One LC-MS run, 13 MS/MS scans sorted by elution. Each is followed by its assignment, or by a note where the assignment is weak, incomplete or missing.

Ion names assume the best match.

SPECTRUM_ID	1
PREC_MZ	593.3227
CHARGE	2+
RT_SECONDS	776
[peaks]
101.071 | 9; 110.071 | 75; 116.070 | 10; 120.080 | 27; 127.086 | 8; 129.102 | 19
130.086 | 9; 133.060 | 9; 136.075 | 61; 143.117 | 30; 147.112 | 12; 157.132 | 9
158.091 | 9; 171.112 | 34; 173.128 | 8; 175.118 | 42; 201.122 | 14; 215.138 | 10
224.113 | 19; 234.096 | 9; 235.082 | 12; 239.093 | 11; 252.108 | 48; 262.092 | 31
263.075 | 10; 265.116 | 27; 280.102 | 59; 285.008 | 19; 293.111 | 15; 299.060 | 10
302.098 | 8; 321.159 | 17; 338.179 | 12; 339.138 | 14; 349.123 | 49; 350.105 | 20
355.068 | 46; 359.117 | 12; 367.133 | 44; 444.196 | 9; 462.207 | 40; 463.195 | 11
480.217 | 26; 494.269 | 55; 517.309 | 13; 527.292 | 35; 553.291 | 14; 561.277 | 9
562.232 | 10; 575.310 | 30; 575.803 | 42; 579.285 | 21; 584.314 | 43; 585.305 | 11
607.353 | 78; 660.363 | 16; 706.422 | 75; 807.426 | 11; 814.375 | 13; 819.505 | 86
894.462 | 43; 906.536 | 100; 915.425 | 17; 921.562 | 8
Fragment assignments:
  175.118 y1
  338.179 y2
  494.269 y4
  607.353 y5
  706.422 y6
  819.505 y7
  906.536 y8
  280.102 b2
  367.133 b3
  480.217 b4
  579.285 b5
  158.091 y1-NH3
  262.092 b2-H2O
  263.075 b2-NH3
  349.123 b3-H2O
  350.105 b3-NH3
  462.207 b4-H2O
  463.195 b4-NH3
  561.277 b5-H2O
  252.108 a2
  339.138 a3
  584.314 prec-H2O++
  143.117 internal IG-CO
  171.112 internal IG
  173.128 internal SL-CO
  201.122 internal SL
  110.071 Imm-H
  136.075 Imm-Y
Likeliest peptide: [+27.9949]-NHSLVIGVYR (confidence 90%)

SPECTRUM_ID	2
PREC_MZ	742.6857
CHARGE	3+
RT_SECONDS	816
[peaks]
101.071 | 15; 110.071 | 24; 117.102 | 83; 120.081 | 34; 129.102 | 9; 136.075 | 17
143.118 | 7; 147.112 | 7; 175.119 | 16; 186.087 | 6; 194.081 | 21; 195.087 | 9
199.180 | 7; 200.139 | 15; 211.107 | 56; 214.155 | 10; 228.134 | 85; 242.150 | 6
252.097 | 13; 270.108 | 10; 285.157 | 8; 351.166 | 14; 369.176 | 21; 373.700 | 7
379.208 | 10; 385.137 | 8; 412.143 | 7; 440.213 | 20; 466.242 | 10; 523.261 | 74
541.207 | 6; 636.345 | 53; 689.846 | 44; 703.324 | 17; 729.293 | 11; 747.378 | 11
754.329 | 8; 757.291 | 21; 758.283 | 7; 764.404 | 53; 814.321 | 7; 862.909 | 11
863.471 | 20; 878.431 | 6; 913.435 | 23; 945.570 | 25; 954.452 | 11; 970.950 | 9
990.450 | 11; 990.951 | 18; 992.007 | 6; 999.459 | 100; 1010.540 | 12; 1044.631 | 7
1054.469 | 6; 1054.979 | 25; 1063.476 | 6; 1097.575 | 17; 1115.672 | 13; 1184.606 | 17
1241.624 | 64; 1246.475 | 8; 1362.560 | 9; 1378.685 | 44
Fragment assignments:
  175.119 y1
  379.208 y3
  466.242 y4
  523.261 y5
  636.345 y6
  764.404 y7
  863.471 y8
  1010.540 y9
  1097.575 y10
  1184.606 y11
  1241.624 y12
  1378.685 y13
  689.846 y13++
  862.909 y16++
  913.435 y17++
  970.950 y18++
  999.459 y19++
  228.134 b2
  285.157 b3
  1362.560 b13
  747.378 y7-NH3
  373.700 y7-H2O++
  990.450 y19-H2O++
  990.951 y19-NH3++
  1054.979 y20-NH3++
  211.107 b2-NH3
  200.139 a2
  186.087 internal QG
  195.087 internal HG
  214.155 internal QL-CO
  242.150 internal QL
  101.071 Imm-Q
  110.071 Imm-H
  120.081 Imm-F
Likeliest peptide: VQGDTC[+57.0215]SVHGSSFVQLGSGFR picked at isotope +1 (confidence 99%)

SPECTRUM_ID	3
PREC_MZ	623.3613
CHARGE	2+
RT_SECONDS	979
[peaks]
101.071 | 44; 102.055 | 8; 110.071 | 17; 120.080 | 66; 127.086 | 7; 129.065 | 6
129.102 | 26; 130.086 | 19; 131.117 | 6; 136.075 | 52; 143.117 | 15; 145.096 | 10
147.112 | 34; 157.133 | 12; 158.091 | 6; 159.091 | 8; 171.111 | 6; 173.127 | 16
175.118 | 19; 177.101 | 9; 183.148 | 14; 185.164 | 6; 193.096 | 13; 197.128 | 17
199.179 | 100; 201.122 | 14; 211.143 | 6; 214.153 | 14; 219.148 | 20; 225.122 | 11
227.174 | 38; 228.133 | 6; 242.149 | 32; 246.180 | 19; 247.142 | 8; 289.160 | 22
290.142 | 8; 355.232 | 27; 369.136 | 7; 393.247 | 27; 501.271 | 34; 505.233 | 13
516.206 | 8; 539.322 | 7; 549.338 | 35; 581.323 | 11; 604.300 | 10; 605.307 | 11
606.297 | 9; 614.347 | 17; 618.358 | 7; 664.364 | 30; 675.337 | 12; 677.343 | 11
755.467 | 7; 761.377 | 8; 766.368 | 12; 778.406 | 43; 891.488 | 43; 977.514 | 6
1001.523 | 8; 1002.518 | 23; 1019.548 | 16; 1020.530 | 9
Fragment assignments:
  147.112 y1
  246.180 y2
  393.247 y3
  549.338 y5
  664.364 y6
  778.406 y7
  891.488 y8
  1019.548 y9
  227.174 b2
  355.232 b3
  129.102 y1-H2O
  130.086 y1-NH3
  761.377 y7-NH3
  1002.518 y9-NH3
  199.179 a2
  214.153 internal LQ-CO
  219.148 internal VF-CO
  228.133 internal LN
  242.149 internal LQ
  247.142 internal VF
  101.071 Imm-Q
  120.080 Imm-F
Likeliest peptide: LLQLNN[+0.9840]GVFVK (confidence 99%)

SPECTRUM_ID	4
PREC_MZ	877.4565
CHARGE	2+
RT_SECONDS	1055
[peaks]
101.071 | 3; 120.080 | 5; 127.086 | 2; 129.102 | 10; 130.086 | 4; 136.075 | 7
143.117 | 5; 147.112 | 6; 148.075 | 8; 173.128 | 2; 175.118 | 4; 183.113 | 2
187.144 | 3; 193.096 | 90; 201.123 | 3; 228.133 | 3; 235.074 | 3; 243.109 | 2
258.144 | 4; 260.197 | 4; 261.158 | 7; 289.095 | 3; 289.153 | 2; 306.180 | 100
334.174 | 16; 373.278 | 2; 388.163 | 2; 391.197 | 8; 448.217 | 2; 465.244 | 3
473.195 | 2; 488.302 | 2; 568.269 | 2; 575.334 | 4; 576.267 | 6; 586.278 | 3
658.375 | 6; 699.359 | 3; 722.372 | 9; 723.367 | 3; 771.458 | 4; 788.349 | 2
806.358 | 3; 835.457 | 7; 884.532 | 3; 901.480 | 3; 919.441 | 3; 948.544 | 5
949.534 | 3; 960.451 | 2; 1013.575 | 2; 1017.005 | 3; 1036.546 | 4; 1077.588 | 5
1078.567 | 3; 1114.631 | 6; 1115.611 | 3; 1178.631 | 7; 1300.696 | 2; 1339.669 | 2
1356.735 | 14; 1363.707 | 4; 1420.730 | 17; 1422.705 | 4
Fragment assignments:
  147.112 y1
  260.197 y2
  373.278 y3
  488.302 y4
  575.334 y5
  722.372 y6
  835.457 y7
  948.544 y8
  1077.588 y9
  1178.631 y10
  1363.707 y12
  1420.730 y13
  334.174 b2
  391.197 b3
  448.217 b4
  576.267 b5
  806.358 b7
  919.441 b8
  129.102 y1-H2O
  130.086 y1-NH3
  658.375 y6-CH4SO
  771.458 y7-CH4SO
  1114.631 y10-CH4SO
  1356.735 y13-CH4SO
  788.349 b7-H2O
  193.096 a1
  306.180 a2
  228.133 internal LGG
  235.074 internal M[+15.9949]S
  243.109 internal GGQ
  101.071 Imm-Q
  136.075 Imm-Y
Likeliest peptide: [+57.0215]-YLGGQTELIM[+15.9949]SDILK (confidence 70%)

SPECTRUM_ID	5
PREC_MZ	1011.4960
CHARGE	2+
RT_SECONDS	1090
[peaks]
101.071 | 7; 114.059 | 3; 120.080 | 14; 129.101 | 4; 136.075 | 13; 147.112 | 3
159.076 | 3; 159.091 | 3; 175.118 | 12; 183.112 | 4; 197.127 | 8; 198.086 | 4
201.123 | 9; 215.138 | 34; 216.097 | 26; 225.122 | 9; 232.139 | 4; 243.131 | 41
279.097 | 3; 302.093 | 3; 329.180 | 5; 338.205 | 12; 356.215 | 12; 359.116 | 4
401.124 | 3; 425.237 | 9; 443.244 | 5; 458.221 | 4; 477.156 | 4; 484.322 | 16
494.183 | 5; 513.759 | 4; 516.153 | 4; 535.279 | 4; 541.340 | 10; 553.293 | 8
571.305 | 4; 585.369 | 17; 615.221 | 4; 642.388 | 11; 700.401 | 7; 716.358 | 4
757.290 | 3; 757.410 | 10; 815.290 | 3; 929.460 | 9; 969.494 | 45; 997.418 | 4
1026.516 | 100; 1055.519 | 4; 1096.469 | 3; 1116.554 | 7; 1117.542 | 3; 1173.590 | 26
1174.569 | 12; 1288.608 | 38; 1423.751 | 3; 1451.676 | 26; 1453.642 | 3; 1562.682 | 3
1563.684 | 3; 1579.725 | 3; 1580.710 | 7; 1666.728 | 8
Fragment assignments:
  175.118 y1
  484.322 y4
  585.369 y5
  757.410 y6
  929.460 y8
  1026.516 y9
  513.759 y9++
  1173.590 y10
  1288.608 y11
  1451.676 y12
  1579.725 y13
  243.131 b2
  356.215 b3
  443.244 b4
  571.305 b5
  225.122 b2-H2O
  338.205 b3-H2O
  425.237 b4-H2O
  553.293 b5-H2O
  716.358 b6-H2O
  215.138 a2
  183.112 internal LS-H2O
  198.086 internal SQ-H2O
  201.123 internal LS
  216.097 internal SQ
  279.097 internal YD
  329.180 internal LSQ
  494.183 internal SQYD
  101.071 Imm-Q
  120.080 Imm-F
  136.075 Imm-Y
Likeliest peptide: ELLSQYDFPGDD[+57.0215]TPIVR (confidence 45%); alternatively ELLSQYDFPGD[+57.0215]DTPIVR (confidence 25%)

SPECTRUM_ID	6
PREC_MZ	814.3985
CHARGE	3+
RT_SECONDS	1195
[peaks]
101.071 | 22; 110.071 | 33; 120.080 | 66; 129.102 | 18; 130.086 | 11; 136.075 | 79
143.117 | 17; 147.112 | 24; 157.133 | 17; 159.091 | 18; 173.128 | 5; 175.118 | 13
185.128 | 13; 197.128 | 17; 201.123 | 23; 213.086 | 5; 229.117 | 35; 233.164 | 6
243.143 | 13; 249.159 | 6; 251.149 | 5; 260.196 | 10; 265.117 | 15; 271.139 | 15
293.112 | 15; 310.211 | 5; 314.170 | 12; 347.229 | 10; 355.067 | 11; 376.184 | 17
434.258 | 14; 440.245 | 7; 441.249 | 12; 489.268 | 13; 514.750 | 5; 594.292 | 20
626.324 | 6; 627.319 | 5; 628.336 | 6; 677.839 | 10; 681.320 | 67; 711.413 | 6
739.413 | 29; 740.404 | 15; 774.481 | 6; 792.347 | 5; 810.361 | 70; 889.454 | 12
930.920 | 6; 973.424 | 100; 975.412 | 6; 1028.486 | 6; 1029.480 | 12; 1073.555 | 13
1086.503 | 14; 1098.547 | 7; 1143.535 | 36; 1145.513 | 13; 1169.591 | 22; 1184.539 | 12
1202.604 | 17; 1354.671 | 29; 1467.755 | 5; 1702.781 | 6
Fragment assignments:
  147.112 y1
  260.196 y2
  347.229 y3
  434.258 y4
  594.292 y5
  681.320 y6
  810.361 y7
  973.424 y8
  1086.503 y9
  1143.535 y10
  229.117 b2
  376.184 b3
  489.268 b4
  739.413 b6
  1098.547 b9
  1169.591 b10
  1354.671 b12
  677.839 b12++
  1467.755 b13
  129.102 y1-H2O
  130.086 y1-NH3
  792.347 y7-H2O
  201.123 a2
  711.413 a6
  213.086 internal PD
  251.149 internal LH
  265.117 internal YE-CO
  293.112 internal YE
  101.071 Imm-Q
  110.071 Imm-H
  120.080 Imm-F
  136.075 Imm-Y
Likeliest peptide: IDFILHPDFAQGLYESC[+57.0215]SSIK picked at isotope +1 (confidence 99%)

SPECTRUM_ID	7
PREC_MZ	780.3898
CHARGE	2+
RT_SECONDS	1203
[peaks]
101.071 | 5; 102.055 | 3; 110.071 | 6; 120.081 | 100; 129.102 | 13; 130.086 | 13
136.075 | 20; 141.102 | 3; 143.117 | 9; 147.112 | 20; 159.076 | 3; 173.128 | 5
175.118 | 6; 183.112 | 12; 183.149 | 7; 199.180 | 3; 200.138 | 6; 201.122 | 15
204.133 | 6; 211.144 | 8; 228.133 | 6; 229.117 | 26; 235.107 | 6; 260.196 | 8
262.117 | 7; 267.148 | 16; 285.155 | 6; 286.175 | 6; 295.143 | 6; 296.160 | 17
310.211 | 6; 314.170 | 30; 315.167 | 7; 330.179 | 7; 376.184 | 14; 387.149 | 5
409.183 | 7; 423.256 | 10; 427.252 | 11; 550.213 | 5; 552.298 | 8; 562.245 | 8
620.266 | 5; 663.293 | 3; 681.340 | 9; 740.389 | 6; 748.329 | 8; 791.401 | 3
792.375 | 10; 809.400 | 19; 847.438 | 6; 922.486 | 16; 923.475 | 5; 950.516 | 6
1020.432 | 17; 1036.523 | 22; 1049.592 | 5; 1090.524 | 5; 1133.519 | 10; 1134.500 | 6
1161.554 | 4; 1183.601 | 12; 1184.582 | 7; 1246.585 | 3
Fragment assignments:
  147.112 y1
  260.196 y2
  423.256 y3
  552.298 y4
  681.340 y5
  809.400 y6
  922.486 y7
  1036.523 y8
  1183.601 y9
  229.117 b2
  376.184 b3
  129.102 y1-H2O
  130.086 y1-NH3
  791.401 y6-H2O
  792.375 y6-NH3
  620.266 b5-NH3
  201.122 a2
  200.138 internal NI-CO
  228.133 internal NI
  262.117 internal FN
  267.148 internal FF-CO
  295.143 internal FF
  387.149 internal QEE
  409.183 internal FFN
  550.213 internal QEEY
  101.071 Imm-Q
  102.055 Imm-E
  120.081 Imm-F
  136.075 Imm-Y
Likeliest peptide: LDFFNIQEEYIK picked at isotope +1 (confidence 90%)

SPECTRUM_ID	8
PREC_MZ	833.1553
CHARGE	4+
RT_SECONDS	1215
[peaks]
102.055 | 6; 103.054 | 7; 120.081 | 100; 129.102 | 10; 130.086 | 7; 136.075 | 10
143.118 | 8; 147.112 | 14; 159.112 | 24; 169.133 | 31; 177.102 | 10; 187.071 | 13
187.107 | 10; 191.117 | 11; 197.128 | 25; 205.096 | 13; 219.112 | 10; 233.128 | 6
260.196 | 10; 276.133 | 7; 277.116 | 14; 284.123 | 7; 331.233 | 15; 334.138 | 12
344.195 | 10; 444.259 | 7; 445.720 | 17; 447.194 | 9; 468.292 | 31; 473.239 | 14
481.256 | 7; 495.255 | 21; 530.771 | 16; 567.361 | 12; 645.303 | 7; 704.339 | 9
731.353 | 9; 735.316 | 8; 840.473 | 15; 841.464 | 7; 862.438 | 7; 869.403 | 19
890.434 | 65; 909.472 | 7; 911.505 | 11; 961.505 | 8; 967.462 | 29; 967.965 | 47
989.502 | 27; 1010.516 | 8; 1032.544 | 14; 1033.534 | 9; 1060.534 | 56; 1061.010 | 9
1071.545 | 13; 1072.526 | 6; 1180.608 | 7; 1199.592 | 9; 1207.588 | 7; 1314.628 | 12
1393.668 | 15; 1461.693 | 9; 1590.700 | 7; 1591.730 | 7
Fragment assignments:
  147.112 y1
  260.196 y2
  331.233 y3
  468.292 y4
  567.361 y5
  840.473 y7
  911.505 y8
  1071.545 y9
  1199.592 y10
  1314.628 y11
  1461.693 y12
  731.353 y12++
  869.403 y14++
  967.462 y16++
  187.107 b2
  444.259 b4
  890.434 b8
  445.720 b8++
  989.502 b9
  495.255 b9++
  1060.534 b10
  530.771 b10++
  1393.668 b13
  129.102 y1-H2O
  130.086 y1-NH3
  159.112 a2
  862.438 a8
  961.505 a9
  1032.544 a10
  169.133 internal PV-CO
  177.102 internal FG-CO
  187.071 internal GE
  191.117 internal AF-CO
  197.128 internal PV
  205.096 internal FG
  219.112 internal AF
  276.133 internal AFG
  277.116 internal FE
  284.123 internal GEP
  334.138 internal FGE
  344.195 internal PVF
  473.239 internal EPVF
  102.055 Imm-E
  120.081 Imm-F
  136.075 Imm-Y
  967.965 y16++ M+1
Likeliest peptide: SVTRPYGEVAFGEPVFEFDQC[+57.0215]ASWVHALK picked at isotope +3 (confidence 99%)

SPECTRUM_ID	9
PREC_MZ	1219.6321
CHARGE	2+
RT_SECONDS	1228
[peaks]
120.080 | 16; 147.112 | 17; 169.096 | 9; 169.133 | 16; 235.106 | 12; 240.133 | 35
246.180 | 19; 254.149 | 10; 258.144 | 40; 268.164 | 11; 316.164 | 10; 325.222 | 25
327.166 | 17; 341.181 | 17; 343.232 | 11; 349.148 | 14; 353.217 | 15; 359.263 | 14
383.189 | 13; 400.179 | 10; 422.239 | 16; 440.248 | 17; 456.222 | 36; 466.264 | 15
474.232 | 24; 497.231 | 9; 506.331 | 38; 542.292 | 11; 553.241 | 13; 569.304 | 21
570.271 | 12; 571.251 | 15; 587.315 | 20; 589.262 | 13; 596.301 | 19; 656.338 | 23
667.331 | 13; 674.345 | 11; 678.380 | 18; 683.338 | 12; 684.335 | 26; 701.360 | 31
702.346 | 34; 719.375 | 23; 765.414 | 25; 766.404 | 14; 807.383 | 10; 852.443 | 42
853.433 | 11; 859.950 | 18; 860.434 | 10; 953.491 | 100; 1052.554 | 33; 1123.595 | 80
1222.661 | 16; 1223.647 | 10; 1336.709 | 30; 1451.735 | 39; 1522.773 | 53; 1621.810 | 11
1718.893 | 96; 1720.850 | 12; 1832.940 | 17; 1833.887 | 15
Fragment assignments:
  147.112 y1
  246.180 y2
  359.263 y3
  506.331 y4
  678.380 y6
  765.414 y7
  852.443 y8
  953.491 y9
  1052.554 y10
  1123.595 y11
  1222.661 y12
  1336.709 y13
  1451.735 y14
  1522.773 y15
  1718.893 y17
  859.950 y17++
  1832.940 y18
  258.144 b3
  719.375 b7
  240.133 b3-H2O
  353.217 b4-H2O
  440.248 b5-H2O
  587.315 b6-H2O
  701.360 b7-H2O
  702.346 b7-NH3
  235.106 internal SF
  268.164 internal PVA
  349.148 internal SFN
  383.189 internal PVAD
  400.179 internal VADN
  497.231 internal PVADN
  596.301 internal PVADNV
  120.080 Imm-F
Likeliest peptide: VGTISFNPVADNVAVTSSGDFLVK picked at isotope +1 (confidence 99%)

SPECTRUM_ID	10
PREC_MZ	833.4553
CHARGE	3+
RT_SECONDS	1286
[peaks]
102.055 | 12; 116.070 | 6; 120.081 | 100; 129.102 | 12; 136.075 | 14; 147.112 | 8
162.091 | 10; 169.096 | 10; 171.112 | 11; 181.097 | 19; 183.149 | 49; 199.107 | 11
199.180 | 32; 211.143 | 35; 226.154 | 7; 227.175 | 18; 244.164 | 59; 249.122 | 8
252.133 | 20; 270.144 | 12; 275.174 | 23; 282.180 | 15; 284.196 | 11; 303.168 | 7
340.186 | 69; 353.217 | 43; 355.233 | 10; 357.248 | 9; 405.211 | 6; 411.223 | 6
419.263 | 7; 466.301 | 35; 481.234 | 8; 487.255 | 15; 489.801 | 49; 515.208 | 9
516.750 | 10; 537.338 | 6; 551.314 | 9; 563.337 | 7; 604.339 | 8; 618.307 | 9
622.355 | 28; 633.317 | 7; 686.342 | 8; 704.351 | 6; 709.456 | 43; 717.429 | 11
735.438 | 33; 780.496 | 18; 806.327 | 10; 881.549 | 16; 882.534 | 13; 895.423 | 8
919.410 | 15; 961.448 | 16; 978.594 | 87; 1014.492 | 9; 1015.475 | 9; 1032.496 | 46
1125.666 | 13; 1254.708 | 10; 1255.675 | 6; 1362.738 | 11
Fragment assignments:
  147.112 y1
  244.164 y2
  357.248 y3
  709.456 y7
  355.233 y7++
  780.496 y8
  881.549 y9
  978.594 y10
  489.801 y10++
  1125.666 y11
  563.337 y11++
  1254.708 y12
  227.175 b2
  284.196 b3
  633.317 b6
  704.351 b7
  961.448 b9
  1032.496 b10
  129.102 y1-H2O
  226.154 y2-H2O
  686.342 b7-H2O
  1014.492 b10-H2O
  1015.475 b10-NH3
  199.180 a2
  169.096 internal AP
  171.112 internal IG
  181.097 internal PT-H2O
  183.149 internal PI-CO
  199.107 internal PT
  211.143 internal PI
  252.133 internal PTA-H2O
  270.144 internal PTA
  282.180 internal API
  340.186 internal PIE
  353.217 internal APAL
  405.211 internal IGYA
  411.223 internal APIE
  466.301 internal PALAI
  487.255 internal PIEF
  551.314 internal PTAPAL
  102.055 Imm-E
  120.081 Imm-F
  136.075 Imm-Y
Likeliest peptide: IIGYADAEQAPIEFPTAPALAIPK picked at isotope +2 (confidence 99%)

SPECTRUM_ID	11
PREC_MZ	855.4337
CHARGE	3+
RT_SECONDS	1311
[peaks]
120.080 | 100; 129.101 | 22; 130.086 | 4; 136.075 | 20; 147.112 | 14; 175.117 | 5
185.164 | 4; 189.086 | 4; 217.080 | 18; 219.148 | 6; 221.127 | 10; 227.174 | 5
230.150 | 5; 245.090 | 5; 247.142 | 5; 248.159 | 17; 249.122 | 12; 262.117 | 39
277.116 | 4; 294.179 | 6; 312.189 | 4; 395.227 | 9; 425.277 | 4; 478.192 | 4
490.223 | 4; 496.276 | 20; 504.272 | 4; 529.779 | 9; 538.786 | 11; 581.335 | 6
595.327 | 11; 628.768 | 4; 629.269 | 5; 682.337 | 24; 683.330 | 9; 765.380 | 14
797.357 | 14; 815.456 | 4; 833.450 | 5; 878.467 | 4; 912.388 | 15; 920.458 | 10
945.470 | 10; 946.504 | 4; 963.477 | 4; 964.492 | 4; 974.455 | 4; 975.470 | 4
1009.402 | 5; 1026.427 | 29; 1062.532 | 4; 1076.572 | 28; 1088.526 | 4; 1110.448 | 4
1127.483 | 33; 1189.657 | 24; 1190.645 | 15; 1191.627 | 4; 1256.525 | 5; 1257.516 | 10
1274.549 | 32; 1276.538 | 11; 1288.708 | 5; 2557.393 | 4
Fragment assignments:
  147.112 y1
  248.159 y2
  395.227 y3
  496.276 y4
  682.337 y6
  797.357 y7
  912.388 y8
  1026.427 y9
  1127.483 y10
  1274.549 y11
  262.117 b2
  490.223 b4
  765.380 b6
  963.477 b8
  1076.572 b9
  538.786 b9++
  1189.657 b10
  595.327 b10++
  1288.708 b11
  129.101 y1-H2O
  130.086 y1-NH3
  230.150 y2-H2O
  1009.402 y9-NH3
  1110.448 y10-NH3
  1256.525 y11-H2O
  1257.516 y11-NH3
  628.768 y11-H2O++
  629.269 y11-NH3++
  245.090 b2-NH3
  945.470 b8-H2O
  529.779 b9-H2O++
  219.148 internal VF-CO
  221.127 internal FT-CO
  227.174 internal LL
  247.142 internal VF
  249.122 internal FT
  294.179 internal PTL-H2O
  312.189 internal PTL
  425.277 internal PTLL
  478.192 internal FTND
  120.080 Imm-F
Likeliest peptide: FNIDKFPTLLVFTNDDGETFTK picked at isotope +2 (confidence 99%)

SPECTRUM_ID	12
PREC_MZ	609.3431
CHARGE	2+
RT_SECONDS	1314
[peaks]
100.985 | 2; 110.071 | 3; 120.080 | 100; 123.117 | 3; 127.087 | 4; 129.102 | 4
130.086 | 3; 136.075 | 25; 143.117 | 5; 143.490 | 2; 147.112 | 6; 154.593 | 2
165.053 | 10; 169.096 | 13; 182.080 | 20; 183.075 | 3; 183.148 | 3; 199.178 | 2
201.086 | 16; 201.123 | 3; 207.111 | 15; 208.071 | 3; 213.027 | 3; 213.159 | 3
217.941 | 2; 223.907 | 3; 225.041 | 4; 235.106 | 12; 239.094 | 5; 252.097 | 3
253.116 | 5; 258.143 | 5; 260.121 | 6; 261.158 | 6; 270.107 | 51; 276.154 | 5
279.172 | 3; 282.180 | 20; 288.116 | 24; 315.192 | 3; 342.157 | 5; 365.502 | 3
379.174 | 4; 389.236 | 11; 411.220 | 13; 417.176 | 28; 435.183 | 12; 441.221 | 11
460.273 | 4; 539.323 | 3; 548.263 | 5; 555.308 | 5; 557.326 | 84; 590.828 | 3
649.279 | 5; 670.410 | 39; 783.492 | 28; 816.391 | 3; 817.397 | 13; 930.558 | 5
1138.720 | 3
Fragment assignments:
  147.112 y1
  276.154 y2
  389.236 y3
  460.273 y4
  557.326 y5
  670.410 y6
  783.492 y7
  930.558 y8
  201.086 b2
  288.116 b3
  435.183 b4
  548.263 b5
  129.102 y1-H2O
  130.086 y1-NH3
  258.143 y2-H2O
  539.323 y5-H2O
  183.075 b2-H2O
  270.107 b3-H2O
  417.176 b4-H2O
  260.121 a3
  169.096 internal PA
  207.111 internal SF-CO
  235.106 internal SF
  261.158 internal FL
  282.180 internal IPA
  411.220 internal PALE
  120.080 Imm-F
Likeliest peptide: [+27.9949]-TASFLIPALEK (confidence 90%)

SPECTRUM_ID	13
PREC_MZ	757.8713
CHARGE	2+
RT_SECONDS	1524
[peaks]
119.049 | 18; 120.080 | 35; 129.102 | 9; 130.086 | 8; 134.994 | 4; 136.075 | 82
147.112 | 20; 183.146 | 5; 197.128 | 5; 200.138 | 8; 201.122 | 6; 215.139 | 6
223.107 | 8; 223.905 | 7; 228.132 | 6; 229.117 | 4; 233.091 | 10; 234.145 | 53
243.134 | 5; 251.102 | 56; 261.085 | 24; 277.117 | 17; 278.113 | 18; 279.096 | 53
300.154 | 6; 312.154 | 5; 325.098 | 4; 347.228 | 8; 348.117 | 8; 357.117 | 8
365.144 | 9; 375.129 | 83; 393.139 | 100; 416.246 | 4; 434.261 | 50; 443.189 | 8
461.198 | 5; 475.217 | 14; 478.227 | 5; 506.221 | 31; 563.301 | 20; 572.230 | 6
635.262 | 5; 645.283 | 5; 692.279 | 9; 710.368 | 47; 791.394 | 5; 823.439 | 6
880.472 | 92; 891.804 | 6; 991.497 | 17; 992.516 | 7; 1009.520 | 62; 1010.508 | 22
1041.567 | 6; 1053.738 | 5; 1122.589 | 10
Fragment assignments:
  147.112 y1
  234.145 y2
  347.228 y3
  434.261 y4
  563.301 y5
  710.368 y6
  880.472 y8
  1009.520 y9
  1122.589 y10
  279.096 b2
  393.139 b3
  506.221 b4
  635.262 b5
  692.279 b6
  129.102 y1-H2O
  130.086 y1-NH3
  416.246 y4-H2O
  991.497 y9-H2O
  261.085 b2-H2O
  375.129 b3-H2O
  251.102 a2
  365.144 a3
  478.227 a4
  200.138 internal NL-CO
  201.122 internal SI
  215.139 internal LE-CO
  228.132 internal NL
  243.134 internal LE
  277.117 internal FE
  278.113 internal YN
  300.154 internal LEG
  120.080 Imm-F
  136.075 Imm-Y
Likeliest peptide: [+27.9949]-SYNLEGLFESISK (confidence 80%); alternatively S[+27.9949]YNLEGLFESISK (confidence 10%)

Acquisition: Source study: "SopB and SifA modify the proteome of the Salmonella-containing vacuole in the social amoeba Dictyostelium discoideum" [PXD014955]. Species listed for the study: Dictyostelium discoideum and Salmonella enterica subsp. enterica serovar Typhimurium str. 14028S. The study asks how the Salmonella Typhimurium effectors SopB and SifA remodel the Salmonella-containing vacuole in the amoeba Dictyostelium discoideum. Fractions enriched in the vacuoles were isolated from amoebae infected with wild-type, sopB or sifA bacteria and analysed by gel-fractionated shotgun proteomics. Sample conditions: fraction: gel slice 6. The peptides come from proteins digested with trypsin. Mass spectrometer: Q Exactive. Fragmentation method: HCD.